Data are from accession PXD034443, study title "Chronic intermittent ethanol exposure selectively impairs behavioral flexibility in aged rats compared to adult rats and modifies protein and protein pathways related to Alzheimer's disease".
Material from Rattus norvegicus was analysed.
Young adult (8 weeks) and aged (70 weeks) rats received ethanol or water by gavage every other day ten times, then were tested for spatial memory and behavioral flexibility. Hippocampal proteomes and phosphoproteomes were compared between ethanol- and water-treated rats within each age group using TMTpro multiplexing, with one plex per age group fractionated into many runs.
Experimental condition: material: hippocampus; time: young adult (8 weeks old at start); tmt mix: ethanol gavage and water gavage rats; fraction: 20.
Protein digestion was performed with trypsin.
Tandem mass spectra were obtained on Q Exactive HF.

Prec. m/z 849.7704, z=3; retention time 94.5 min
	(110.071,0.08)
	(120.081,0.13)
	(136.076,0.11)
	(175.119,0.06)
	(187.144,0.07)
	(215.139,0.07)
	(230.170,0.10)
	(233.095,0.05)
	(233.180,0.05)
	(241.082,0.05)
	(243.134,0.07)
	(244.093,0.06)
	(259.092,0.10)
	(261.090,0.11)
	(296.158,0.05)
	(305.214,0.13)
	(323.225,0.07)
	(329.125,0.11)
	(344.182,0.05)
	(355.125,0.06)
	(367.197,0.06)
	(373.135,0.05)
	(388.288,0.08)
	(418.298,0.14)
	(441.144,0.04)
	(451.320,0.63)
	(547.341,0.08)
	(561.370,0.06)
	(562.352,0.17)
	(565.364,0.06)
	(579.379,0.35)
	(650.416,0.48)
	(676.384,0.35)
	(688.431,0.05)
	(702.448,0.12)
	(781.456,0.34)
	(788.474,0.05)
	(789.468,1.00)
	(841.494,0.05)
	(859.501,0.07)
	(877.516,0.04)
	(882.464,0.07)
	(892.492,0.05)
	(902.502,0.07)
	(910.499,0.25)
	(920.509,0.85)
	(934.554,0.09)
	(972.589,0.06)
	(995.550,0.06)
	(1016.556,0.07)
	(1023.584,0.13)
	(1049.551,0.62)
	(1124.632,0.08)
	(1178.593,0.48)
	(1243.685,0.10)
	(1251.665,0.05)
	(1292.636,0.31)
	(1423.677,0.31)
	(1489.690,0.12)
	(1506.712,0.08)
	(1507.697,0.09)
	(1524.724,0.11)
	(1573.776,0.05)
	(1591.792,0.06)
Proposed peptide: [+304.2071]-IEELMEENMTLEMAQK[+304.2071]
Certainty: very strong, 99%
Other possibilities: none
Modified residues: a TMTpro tag on the N-terminus and a TMTpro tag on K16; Elemental formula: C96[13C]14H185N21[15N]4O36S3; Theoretical neutral mass: 2546.2927 Da; Error: -1.3 ppm; Intensity explained: 79%; Bond coverage: 15 of 15; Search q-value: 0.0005; Protein's organism: Rattus norvegicus
Fragment assignments:
  789.47 b4
  920.51 b5
  451.32 y1
  1049.55 b6
  1178.59 b7
  650.42 y3
  579.38 y2
  676.38 b3
  781.46 y4
  1423.68 b9
  1292.64 b8
  910.50 y5
  562.35 y2-17
  418.30 b1
  305.21 tag ion
  1023.58 y6
  1524.72 b10
  261.09 internal ME
  259.09 internal EE
  1507.70 b10-17
  547.34 b2
  1124.63 y7
  1506.71 b10-18
  215.14 internal TL
  902.50 b5-18
  187.14 internal TL-28
  243.13 internal EL
  244.09 internal EN
  355.13 internal EEN-18
  561.37 y2-18
  233.10 internal MT
  892.49 y5-18
  373.14 internal EEN
  241.08 internal EE-18
  344.18 internal TLE